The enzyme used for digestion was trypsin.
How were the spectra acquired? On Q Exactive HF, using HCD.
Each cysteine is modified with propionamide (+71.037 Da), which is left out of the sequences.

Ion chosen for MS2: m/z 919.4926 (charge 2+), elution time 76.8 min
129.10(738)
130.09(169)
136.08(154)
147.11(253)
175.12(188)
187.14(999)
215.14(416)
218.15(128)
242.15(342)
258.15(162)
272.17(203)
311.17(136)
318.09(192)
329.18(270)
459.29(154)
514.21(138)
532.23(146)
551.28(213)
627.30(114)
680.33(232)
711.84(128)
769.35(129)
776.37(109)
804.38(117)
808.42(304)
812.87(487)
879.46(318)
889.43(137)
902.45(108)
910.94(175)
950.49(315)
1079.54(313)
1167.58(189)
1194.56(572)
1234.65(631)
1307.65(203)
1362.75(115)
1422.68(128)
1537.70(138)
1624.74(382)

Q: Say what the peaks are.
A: {"147.11": "y1 +K", "218.15": "y2 +A", "459.29": "y4 +LQ", "1234.65": "y10", "1362.75": "y11 +K", "242.15": "b2 +IQ", "329.18": "b3 +S", "129.10": "y1-H2O", "130.09": "y1-NH3", "311.17": "b3-H2O", "136.08": "Imm-Y"}

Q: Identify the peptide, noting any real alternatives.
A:
1) IQSFKPETYWVLQAK 99%

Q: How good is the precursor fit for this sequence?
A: Taking 919.4960 as the calculated m/z, the error equals -3.7 ppm.

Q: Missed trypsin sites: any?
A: No missed cleavages.

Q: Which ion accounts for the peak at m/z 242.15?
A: The identity of the m/z 242.15 peak is b2: the first 2 residues (IQ), charge 1+.